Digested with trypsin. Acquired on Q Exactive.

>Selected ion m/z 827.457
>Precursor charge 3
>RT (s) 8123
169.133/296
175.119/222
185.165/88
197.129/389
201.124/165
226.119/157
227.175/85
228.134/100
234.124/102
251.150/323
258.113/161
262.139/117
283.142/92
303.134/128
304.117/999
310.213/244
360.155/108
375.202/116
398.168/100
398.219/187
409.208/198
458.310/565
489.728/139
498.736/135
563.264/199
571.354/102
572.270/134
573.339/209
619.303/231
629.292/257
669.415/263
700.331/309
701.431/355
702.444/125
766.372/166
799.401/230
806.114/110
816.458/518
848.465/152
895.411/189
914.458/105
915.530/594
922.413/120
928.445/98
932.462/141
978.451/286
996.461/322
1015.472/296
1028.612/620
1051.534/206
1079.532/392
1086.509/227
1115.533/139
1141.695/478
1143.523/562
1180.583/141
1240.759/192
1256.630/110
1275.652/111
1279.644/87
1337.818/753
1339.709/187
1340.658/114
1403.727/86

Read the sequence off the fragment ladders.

Precursor at m/z 827.457 and 3+, hence neutral mass 2479.349 Da.

Start at 19.018 (water plus a proton) and follow the y series from the C-terminus:
y1 175.119: +156.101 = R
y? 458.310: +283.191 = a stretch that the mass alone does not identify
y? 573.339: +115.029 = D
y? 701.431: +128.092 = K
y? 816.458: +115.027 = D
y? 915.530: +99.072 = V
y? 1028.612: +113.082 = L/I
y? 1141.695: +113.083 = L/I
y? 1240.759: +99.064 = V
y? 1337.818: +97.059 = P
MH+ minus the last y ion: 1142.54 = a stretch that the mass alone does not identify

b series, read from the N-terminus, beginning at a proton (1.007):
b? 619.303: +618.296 = a stretch that the mass alone does not identify
b? 766.372: +147.069 = F
b? 895.411: +129.039 = E
b? 996.461: +101.050 = T
b? 1143.523: +147.062 = F

What the steps support is [gap 618.296]FETFPVLLVDKD[gap 283.191]R; they leave the rest open. Any L could be I.

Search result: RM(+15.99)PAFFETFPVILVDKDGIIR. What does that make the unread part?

618.296 Da is RM(+15.99)PAF, whose residues add up to 618.295.
283.191 Da is GII, whose residues add up to 283.190.
Its calculated mass is 2479.330 Da, and the precursor gives 2479.349.

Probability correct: 99%
Ions assigned:
ion	m/z
int PV-CO	169.133
y1+	175.119
int PV	197.129
int IL	227.175
int PVI	310.213
y4+	458.310
b8-H2O++	489.728
b8++	498.736
b9-H2O++	563.264
y10++	571.354
b9++	572.270
y5+	573.339
b5+	619.303
y12++	669.415
y6+	701.431
b6+	766.372
precursor-CH4SO+++	806.114
y7+	816.458
b7+	895.411
y8+	915.530
b8-CH4SO+	932.462
b8-H2O+	978.451
b8+	996.461
y9+	1028.612
b9-CH4SO+	1079.532
a9+	1115.533
y10+	1141.695
b9+	1143.523
y11+	1240.759
b11-CH4SO+	1275.652
y12+	1337.818